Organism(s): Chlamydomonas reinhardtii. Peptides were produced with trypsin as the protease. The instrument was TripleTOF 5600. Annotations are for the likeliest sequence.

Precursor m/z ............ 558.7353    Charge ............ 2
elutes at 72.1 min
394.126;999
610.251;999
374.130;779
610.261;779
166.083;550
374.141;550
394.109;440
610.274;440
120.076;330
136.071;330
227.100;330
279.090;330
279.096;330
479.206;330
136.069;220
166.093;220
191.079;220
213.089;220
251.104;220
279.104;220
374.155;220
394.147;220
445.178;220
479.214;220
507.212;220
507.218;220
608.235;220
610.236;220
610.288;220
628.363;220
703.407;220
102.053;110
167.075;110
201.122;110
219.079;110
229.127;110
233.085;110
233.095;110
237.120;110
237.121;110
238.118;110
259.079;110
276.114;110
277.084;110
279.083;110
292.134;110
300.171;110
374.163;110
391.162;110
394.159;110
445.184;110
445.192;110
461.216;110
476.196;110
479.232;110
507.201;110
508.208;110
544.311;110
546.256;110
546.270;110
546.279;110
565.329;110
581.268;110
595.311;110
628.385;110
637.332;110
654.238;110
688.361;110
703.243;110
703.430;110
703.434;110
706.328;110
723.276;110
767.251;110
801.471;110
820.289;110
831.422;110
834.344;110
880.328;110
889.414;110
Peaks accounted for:
166.083  y1 +F
237.121  y2 +A
610.251  y5 +PEM[Oxidation]
279.096  b2 +YD
394.126  b3 +D
507.212  b4 +L
880.328  b7 +PEM[Oxidation]
251.104  a2
479.214  a4
102.053  imm E
First choice: YDDLPEM[Oxidation]AF, highly likely
Monoisotopic mass: 1115.4481 Da
Precursor error: +7.1 ppm
Explained intensity: 23%
Organism: Chlamydomonas reinhardtii
Neutral mass: 1115.456 Da
Cleavage: one end was not made by the enzyme
Stretches of unproven order: Y1-D2, P5-M7